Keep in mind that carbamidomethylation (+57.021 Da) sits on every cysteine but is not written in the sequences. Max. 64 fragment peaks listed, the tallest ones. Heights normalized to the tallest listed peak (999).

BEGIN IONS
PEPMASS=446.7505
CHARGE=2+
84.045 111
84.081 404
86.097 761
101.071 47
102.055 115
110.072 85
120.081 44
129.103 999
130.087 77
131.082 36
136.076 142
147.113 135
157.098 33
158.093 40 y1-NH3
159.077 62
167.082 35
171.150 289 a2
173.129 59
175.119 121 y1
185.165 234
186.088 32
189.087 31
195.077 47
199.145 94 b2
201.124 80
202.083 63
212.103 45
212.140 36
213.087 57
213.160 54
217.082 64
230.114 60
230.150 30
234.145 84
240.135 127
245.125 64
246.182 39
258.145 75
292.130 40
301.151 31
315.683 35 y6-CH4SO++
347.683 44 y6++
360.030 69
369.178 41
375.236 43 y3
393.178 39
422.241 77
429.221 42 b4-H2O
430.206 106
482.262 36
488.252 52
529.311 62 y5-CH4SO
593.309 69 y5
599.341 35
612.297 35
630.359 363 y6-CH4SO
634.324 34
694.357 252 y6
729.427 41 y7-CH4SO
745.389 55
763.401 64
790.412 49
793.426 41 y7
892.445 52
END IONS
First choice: VVTM[+15.9949]AVTR 99%
Modified residues: oxidation on M4
Monoisotopic mass: 891.4848 Da
Precursor mass error: +1.9 ppm
Intensity explained: 23%

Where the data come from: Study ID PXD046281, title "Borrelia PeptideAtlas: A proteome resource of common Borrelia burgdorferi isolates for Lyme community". Species of origin: Borreliella burgdorferi. Sample conditions: run type: fraction series; strain: B31-5A4; extract: total proteome, high pH reversed-phase fractionation; fraction: fraction 6.